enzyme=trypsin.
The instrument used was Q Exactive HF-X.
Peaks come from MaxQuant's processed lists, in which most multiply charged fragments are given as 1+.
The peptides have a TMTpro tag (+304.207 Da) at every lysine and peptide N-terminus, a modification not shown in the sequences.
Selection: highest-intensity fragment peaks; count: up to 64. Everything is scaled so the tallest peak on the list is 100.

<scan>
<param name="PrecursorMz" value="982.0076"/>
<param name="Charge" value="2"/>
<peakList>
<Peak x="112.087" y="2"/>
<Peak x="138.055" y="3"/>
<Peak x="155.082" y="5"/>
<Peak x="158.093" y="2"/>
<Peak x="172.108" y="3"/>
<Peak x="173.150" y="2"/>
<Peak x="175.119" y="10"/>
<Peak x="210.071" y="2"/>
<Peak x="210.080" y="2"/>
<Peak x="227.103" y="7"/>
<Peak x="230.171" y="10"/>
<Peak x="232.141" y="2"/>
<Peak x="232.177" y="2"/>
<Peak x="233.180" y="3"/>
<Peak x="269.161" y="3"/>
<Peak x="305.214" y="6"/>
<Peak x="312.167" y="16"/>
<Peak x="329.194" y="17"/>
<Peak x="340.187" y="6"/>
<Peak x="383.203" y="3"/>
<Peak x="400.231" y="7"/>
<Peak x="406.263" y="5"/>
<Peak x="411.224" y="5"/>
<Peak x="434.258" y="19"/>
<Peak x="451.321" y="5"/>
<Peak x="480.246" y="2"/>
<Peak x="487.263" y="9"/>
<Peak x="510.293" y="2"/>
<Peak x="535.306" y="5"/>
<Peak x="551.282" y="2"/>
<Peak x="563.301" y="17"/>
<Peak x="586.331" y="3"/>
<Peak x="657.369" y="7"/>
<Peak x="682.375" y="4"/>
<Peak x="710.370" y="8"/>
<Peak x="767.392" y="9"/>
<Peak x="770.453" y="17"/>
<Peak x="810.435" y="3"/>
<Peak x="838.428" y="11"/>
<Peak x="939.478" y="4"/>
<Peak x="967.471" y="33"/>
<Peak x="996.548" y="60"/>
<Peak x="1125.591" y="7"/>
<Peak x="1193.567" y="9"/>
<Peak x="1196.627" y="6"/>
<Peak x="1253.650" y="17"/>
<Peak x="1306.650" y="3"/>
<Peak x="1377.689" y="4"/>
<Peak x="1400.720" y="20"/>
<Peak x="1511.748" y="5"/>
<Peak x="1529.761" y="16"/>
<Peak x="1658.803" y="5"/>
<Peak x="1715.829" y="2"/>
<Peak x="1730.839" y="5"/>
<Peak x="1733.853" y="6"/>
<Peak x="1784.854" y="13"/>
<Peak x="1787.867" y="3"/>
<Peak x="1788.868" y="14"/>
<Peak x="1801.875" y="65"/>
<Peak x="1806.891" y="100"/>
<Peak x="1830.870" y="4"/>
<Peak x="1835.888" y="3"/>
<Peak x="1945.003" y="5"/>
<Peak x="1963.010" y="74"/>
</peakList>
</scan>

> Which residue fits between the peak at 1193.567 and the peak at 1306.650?
That is a gap of 113.083, so it matches leucine or isoleucine (L/I) (residue mass 113.084).

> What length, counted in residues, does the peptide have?
Residue count: 16.

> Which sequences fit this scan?
1. EEFGAEPELAVSAPGR, 99%

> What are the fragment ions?
y1 175.119, y2 232.141, y3 329.194, y4 400.231, y5 487.263, y6 586.331, y7 657.369, y8 770.453, y10 996.548, y11 1125.591, y12 1196.627, y13 1253.650, y14 1400.720, y15 1529.761, b1 434.258, b2 563.301, b3 710.370, b4 767.392, b5 838.428, b6 967.471, b8 1193.567, b9 1306.650, b10 1377.689, y1-NH3 158.093, y3-NH3 312.167, y4-NH3 383.203, y15-H2O 1511.748, a1 406.263, a2 535.306, a3 682.375, a5 810.435, a6 939.478, parent 1963.010, internal PG 155.082, internal EP 227.103, internal PEL 340.187, internal PELA 411.224, internal PELAV 510.293, imm(R-NH3) 112.087, cleaved tag 305.214

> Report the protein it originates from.
Galactokinase (GALK1, P51570), residues 22 to 37.

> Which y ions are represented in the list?
y1, y2, y3, y4, y5, y6, y7, y8, y10, y11, y12, y13, y14 and y15.

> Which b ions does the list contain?
b1, b2, b3, b4, b5, b6, b8, b9 and b10.